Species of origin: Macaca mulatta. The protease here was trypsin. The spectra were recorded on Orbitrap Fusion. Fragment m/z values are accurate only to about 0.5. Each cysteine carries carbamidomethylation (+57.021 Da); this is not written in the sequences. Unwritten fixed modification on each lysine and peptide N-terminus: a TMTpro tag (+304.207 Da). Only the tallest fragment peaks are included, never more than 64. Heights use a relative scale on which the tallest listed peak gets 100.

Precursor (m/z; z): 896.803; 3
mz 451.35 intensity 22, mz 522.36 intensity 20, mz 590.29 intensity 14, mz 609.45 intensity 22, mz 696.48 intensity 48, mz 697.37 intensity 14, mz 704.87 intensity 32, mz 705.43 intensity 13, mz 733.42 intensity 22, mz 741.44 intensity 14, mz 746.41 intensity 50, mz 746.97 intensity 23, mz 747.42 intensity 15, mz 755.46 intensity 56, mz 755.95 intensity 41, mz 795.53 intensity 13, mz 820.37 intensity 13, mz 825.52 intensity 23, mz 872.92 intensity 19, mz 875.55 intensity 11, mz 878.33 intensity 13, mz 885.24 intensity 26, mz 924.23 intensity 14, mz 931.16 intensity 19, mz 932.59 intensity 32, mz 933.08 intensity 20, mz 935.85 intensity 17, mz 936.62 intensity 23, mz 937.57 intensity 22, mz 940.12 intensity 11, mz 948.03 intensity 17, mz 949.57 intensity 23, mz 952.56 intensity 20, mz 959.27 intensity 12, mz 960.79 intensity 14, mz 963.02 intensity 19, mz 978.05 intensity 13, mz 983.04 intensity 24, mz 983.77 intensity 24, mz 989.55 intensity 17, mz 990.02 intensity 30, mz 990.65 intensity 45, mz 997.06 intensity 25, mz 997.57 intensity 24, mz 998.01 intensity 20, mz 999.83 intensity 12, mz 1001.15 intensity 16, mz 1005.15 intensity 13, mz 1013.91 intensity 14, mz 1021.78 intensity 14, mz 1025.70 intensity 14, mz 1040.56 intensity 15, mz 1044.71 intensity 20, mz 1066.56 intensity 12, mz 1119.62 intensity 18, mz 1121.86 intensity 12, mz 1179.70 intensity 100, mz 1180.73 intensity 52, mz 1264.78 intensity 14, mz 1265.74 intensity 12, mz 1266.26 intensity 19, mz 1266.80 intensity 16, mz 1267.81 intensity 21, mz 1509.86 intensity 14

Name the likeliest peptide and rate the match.
YLTLTHTCNTPWAESSAK
Match probability: 0.99
Runners-up: none

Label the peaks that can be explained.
[(451.35, "y1"), (522.36, "y2"), (609.45, "y3"), (696.48, "y4"), (697.37, "y4 isotope"), (704.87, "b9++"), (741.44, "y17+++"), (746.41, "b10-H2O++"), (755.46, "b10++"), (795.53, "b4"), (825.52, "y5"), (932.59, "b13++"), (997.06, "b14++"), (1040.56, "b15++"), (1119.62, "b17++"), (1179.70, "y8"), (1180.73, "y8 isotope"), (1509.86, "b10")]

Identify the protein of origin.
Dipeptidase (EGK_12917, A0A8J8XBJ6), residues 214 to 231.

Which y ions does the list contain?
y1, y2, y3, y4, y5, y8 and y17.

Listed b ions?
b4, b9, b10, b13, b14, b15 and b17.